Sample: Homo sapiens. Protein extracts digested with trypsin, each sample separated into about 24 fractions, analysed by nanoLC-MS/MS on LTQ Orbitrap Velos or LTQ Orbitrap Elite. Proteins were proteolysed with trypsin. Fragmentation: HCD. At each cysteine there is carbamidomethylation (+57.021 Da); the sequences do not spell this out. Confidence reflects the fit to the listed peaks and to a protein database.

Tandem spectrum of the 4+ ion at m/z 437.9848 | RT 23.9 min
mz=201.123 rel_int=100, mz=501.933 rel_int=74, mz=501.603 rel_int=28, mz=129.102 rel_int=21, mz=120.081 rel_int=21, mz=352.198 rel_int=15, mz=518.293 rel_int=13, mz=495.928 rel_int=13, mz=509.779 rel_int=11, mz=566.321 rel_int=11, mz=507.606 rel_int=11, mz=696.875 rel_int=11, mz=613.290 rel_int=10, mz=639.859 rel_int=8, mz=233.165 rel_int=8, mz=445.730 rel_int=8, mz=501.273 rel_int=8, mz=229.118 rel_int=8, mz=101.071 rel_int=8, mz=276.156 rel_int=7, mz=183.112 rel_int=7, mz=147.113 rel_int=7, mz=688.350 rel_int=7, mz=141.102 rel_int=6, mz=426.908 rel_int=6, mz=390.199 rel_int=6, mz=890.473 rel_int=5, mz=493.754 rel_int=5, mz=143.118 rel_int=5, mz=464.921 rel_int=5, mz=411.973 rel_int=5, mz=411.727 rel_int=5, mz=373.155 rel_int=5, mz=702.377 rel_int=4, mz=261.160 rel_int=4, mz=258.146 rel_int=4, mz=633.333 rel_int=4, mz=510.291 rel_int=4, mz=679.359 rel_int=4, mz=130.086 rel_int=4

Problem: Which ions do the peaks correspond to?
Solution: y1 +K 147.113, y2 +E 276.156, y3 +N 390.199, y4 +K 518.293, y7(2+) +KEN[+0.9840] 445.730, y8(2+) +K 509.779, y9(2+) +L 566.321, y10(2+) +F 639.859, y10(3+) 426.908, y11(2+) +N 696.875, y11(3+) 464.921, y12(3+) +Q 507.606, b2 +DL 229.118, y1-H2O 129.102, y1-NH3 130.086, y2-H2O 258.146, y4-NH3 501.273, a2 201.123, int FL-CO 233.165, int FL 261.160, immonium Q 101.071, immonium F 120.081

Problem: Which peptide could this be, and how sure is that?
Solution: DLQNFLKKEN[+0.9840]KNEK
Chance of being right: 0.98

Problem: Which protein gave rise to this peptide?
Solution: Protein S100-A9 (S100A9, P06702), residues 44 to 57.

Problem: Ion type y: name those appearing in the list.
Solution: y1, y2, y3, y4, y7, y8, y9, y10, y11 and y12.